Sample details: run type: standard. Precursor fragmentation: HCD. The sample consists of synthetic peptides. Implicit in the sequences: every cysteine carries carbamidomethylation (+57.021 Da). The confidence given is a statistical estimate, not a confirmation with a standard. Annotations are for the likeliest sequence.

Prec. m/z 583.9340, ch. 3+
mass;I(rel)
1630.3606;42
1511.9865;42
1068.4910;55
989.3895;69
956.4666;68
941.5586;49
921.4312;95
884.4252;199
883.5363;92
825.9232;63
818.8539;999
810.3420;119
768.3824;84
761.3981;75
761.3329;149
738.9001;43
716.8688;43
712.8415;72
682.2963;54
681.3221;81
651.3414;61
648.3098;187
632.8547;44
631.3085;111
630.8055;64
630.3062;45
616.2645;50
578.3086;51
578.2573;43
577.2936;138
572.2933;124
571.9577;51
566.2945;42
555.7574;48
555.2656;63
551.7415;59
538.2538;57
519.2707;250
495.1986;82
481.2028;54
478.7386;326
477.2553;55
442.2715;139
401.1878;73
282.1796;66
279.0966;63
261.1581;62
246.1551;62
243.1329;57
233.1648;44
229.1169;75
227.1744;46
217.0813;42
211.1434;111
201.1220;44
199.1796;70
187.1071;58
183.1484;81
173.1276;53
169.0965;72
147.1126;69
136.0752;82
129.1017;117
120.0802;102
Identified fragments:
y2 +AR: 246.1551
y4 +CL: 519.2707
y5 +E: 648.3098
y6 +L: 761.3981
y7 +C: 921.4312
y8 +F: 1068.4910
y11++ +GHV: 681.3221
y12++ +C: 761.3329
y13++ +D: 818.8539
b2 +LD: 229.1169
b6: 682.2963
b8 +FC: 989.3895
b8++: 495.1986
b9++ +L: 551.7415
b10++ +E: 616.2645
y5-H2O: 630.3062
y13-NH3++: 810.3420
a2: 201.1220
precursor-NH3+++: 578.2573
LE internal: 243.1329
immonium F: 120.0802
Plausible peptides:
* LDCGHVFCLECLAR (confidence 99%)
Mods: only the fixed ones
Monoisotopic mass: 1748.7797 Da
Matched intensity: 45%
Measured neutral mass: 1748.780 Da